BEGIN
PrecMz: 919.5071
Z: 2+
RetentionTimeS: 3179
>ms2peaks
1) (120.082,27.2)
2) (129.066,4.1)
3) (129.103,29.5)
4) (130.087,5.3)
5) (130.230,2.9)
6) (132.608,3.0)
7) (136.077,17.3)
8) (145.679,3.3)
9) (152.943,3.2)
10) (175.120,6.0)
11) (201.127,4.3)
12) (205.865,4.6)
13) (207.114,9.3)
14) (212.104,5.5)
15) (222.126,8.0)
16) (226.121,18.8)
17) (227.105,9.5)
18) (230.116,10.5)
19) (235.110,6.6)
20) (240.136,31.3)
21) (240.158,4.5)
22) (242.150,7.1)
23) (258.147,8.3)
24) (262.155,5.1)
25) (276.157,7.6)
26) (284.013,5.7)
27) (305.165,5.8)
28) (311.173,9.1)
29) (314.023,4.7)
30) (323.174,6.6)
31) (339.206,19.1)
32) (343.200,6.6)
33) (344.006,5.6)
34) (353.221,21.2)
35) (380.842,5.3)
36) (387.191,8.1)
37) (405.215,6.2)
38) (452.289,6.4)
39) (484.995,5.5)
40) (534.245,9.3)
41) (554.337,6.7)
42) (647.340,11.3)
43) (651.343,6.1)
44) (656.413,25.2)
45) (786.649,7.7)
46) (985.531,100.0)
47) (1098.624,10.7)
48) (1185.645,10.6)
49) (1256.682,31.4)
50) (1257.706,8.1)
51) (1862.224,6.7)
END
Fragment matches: y2 at 276.16; y4 at 534.25; y8 at 985.53; y10 at 1185.65; y11 at 1256.68; b2 at 240.14; y1-H2O at 129.10; y1-NH3 at 130.09; y2-H2O at 258.15; y3-H2O at 387.19; b2-H2O at 222.13; b3-H2O at 323.17; internal TQ-H2O at 212.10; internal PQ at 226.12; internal TQ at 230.12; internal QL at 242.15; internal LPQ at 339.21; internal TQL at 343.20; internal LPQI at 452.29
Putative peptide: [Gln->pyro-Glu]-QKTQLASLPQIIEEEK
Match confidence: 90%
Runners-up: none found
PTMs: cyclisation to pyroglutamate on the N-terminus | Molecular formula: C81H136N20O28 | Calculated mass: 1836.9833 Da | Precursor error: +8.9 ppm | Backbone bonds with an ion: 6 of 15 | Protein: DNA replication ATP-dependent helicase/nuclease DNA2 (DNA2, P51530) | Position in protein: 376-391 | Taxon: Homo sapiens | Measured neutral mass: 1837.000 Da

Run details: In terms of species, the sample is from Homo sapiens. Digest: trypsin. Ion dissociation was performed by HCD.